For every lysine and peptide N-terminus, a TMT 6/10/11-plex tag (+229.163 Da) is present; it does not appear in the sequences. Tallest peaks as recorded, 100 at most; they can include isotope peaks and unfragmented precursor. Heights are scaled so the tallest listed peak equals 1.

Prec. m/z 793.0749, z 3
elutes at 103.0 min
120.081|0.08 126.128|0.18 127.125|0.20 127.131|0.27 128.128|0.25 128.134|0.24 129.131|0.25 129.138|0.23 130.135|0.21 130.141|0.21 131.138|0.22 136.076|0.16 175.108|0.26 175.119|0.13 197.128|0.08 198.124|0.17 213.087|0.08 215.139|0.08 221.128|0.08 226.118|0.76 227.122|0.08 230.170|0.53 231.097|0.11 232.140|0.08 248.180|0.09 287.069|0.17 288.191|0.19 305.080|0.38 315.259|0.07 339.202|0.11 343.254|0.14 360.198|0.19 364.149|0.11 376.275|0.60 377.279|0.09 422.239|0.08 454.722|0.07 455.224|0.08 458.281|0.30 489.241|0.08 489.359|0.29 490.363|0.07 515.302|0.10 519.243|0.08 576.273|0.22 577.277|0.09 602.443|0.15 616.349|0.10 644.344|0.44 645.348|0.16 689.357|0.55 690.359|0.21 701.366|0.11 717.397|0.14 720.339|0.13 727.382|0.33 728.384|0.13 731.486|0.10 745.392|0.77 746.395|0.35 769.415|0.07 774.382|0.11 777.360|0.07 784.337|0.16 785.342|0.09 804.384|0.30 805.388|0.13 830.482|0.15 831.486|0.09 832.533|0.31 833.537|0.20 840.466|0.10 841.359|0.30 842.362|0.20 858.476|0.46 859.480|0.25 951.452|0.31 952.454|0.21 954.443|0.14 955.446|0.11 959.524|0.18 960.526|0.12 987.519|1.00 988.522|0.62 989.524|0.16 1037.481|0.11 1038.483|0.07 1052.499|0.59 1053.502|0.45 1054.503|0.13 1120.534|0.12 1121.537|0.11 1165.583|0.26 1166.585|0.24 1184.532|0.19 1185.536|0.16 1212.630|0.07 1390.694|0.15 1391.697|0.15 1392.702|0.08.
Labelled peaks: 120.08 -> imm F, 126.13 -> tag reporter, 127.13 -> tag reporter, 127.13 -> tag reporter, 128.13 -> tag reporter, 128.13 -> tag reporter, 129.13 -> tag reporter, 129.14 -> tag reporter, 130.14 -> tag reporter, 130.14 -> tag reporter, 131.14 -> tag reporter, 175.12 -> y1, 197.13 -> int TL-H2O, 198.12 -> int PQ-CO, 213.09 -> int ET-H2O, 215.14 -> int TL, 226.12 -> int PQ, 227.12 -> int PQ M+1, 230.17 -> cleaved tag, 231.10 -> int ET, 232.14 -> y2, 315.26 -> a1, 339.20 -> int PQI, 343.25 -> b1, 360.20 -> y3, 364.15 -> int TFD, 458.28 -> b2, 489.24 -> y4, 515.30 -> b3, 576.27 -> y5, 577.28 -> y5 M+1, 616.35 -> a4, 644.34 -> b4, 645.35 -> b4 M+1, 689.36 -> y6, 690.36 -> y6 M+1, 717.40 -> a5, 727.38 -> b5-H2O, 728.38 -> b5-H2O M+1, 745.39 -> b5, 746.40 -> b5 M+1, 804.38 -> y7, 805.39 -> y7 M+1, 830.48 -> a6, 831.49 -> a6 M+1, 840.47 -> b6-H2O, 858.48 -> b6, 859.48 -> b6 M+1, 951.45 -> y8, 952.45 -> y8 M+1, 959.52 -> a7, 960.53 -> a7 M+1, 987.52 -> b7, 988.52 -> b7 M+1, 989.52 -> b7 M+2, 1052.50 -> y9, 1053.50 -> y9 M+1, 1054.50 -> y9 M+2, 1165.58 -> y10, 1166.59 -> y10 M+1, 1212.63 -> b9, 1390.69 -> y12, 1391.70 -> y12 M+1, 1392.70 -> y12 M+2
Peptide: LDGETLEPQITFDLSEQGR
Certainty: 99%
Other possibilities: none close
Modified residues: only the fixed ones
Calculated monoisotopic mass: 2376.2012 Da
Precursor error: +0.7 ppm
Explained intensity: 73%
Protein match: Nuclear RNA export factor 1 (sbr, Q9U1H9)
Location: 340-358

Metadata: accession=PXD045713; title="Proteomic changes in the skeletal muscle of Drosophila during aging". The sample was prepared from Drosophila melanogaster. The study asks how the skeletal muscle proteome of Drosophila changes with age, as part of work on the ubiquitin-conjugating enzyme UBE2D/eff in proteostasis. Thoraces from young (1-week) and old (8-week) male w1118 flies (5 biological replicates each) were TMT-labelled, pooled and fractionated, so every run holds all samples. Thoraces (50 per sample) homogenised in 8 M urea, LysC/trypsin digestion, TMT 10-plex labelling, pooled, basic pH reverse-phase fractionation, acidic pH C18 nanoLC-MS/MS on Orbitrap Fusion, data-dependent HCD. Cleaved with trypsin. Acquired on Orbitrap Fusion with HCD.